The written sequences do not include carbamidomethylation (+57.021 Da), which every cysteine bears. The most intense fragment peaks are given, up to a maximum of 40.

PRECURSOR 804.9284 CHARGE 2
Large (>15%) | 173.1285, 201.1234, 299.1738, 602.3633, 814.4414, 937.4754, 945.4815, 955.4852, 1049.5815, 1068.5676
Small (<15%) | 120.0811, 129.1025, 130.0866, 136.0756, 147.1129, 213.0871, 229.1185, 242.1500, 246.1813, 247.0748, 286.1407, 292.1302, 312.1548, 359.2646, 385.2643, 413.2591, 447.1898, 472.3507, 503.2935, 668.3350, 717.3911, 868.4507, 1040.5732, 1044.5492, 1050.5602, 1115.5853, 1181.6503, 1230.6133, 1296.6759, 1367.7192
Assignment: SIMDLGFCNVILVK (very high)
Chemical formula: C72H121N17O20S2
Explained intensity: 29%
Bond coverage: 7 of 13
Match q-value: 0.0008
Source protein: Glycerol-3-phosphate acyltransferase 2, mitochondrial (Gpat2, Q14DK4)
Residues: 66-79
Residues whose order the peaks leave open: S1-I2, M3-D4, G6-V10
Peak labels:
y1	147.1129
y2	246.1813
y3	359.2646
y4	472.3507
y9	1049.5815
b2	201.1234
b4	447.1898
y1-H2O	129.1025
y1-NH3	130.0866
a2	173.1285
internal-DLG	286.1407
immonium F	120.0811

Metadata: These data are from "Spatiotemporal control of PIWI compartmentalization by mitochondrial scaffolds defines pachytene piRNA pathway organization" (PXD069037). Sample source (organism): Mus musculus. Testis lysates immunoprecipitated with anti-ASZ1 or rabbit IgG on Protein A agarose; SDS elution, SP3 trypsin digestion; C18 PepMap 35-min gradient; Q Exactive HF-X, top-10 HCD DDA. Experimental condition: material: testis; genotype: wild type; time: adult; extract: immunoprecipitate. The protease here was trypsin. Multiply charged fragments may be listed at their singly charged m/z, since the data were charge-deconvoluted.